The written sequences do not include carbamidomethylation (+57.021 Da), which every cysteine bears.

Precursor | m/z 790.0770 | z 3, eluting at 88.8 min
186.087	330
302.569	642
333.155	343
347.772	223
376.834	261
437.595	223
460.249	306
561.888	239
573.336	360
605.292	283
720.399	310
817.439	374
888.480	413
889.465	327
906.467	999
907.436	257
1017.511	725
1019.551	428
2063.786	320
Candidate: KFVDDVLAEFGQIDAFIANAGK
ID confidence: highly likely, 90%
Modified residues: none | Chemical formula: C109H166N26O33 | Monoisotopic mass: 2367.2111 Da | Precursor mass error: -0.8 ppm | From protein: L-xylulose reductase (ASPBRDRAFT_46084, A0A1L9UB81) | Protein positions: 128-149 | Species: Aspergillus brasiliensis | Precursor neutral mass: 2367.209 Da
Matched peaks: 460.249 is y5, 573.336 is y6, 720.399 is y7, 906.467 is y9, 1019.551 is y10, 605.292 is b5, 817.439 is b7, 888.480 is b8, 1017.511 is b9, 186.087 is internal GQ, 333.155 is internal FGQ

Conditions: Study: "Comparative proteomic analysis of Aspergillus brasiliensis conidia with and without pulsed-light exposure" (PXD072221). The analysed material came from Aspergillus brasiliensis CBS 101740. Shotgun proteomics compared Aspergillus brasiliensis conidia exposed to a high-fluence pulsed-light treatment (xenon lamp) with untreated conidia, to assess molecular alterations such as oxidative damage. Four biological replicates per condition, label-free. Sample conditions: strain: CBS 101740; material: conidia; treatment: untreated control; dose: 0 J/cm2. Enzyme used for proteolysis: trypsin. Spectra were acquired on Q Exactive HF.